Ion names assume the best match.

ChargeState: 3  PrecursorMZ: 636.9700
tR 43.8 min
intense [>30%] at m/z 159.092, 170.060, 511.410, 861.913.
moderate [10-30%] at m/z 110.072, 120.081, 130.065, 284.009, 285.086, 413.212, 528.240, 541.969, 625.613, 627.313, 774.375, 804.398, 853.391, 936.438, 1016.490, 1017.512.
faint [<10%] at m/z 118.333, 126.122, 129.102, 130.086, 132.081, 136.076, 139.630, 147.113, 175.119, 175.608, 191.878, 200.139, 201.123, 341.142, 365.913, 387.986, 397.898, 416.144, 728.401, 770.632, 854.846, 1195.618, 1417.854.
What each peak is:
y1 +K	147.113
y3 +HE	413.212
y4 +D	528.240
y5 +V	627.313
y6 +F	774.375
y8 +NQ	1016.490
y13^2+	804.398
y14^2+ +D	861.913
y1-H2O	129.102
y1-NH3	130.086
y14-NH3^2+	853.391
imm H	110.072
imm F	120.081
imm W	159.092
Ranked matches:
#1 WDNLNHLNQFVDHEK | 99%
PTMs: none
Elemental formula: C85H121N25O26
Calculated monoisotopic mass: 1907.8915 Da
Error: -1.7 ppm
Backbone bonds with an ion: 8 of 14
Source protein: Isopentenyl-diphosphate Delta-isomerase 1 (IDI1, Q13907)
Protein positions: 209-223
Species: Homo sapiens
Order not fixed by the main ion series: N3-L7, N8-Q9, H13-E14

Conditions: The sample originates from Homo sapiens. Tandem mass spectra were obtained by HCD.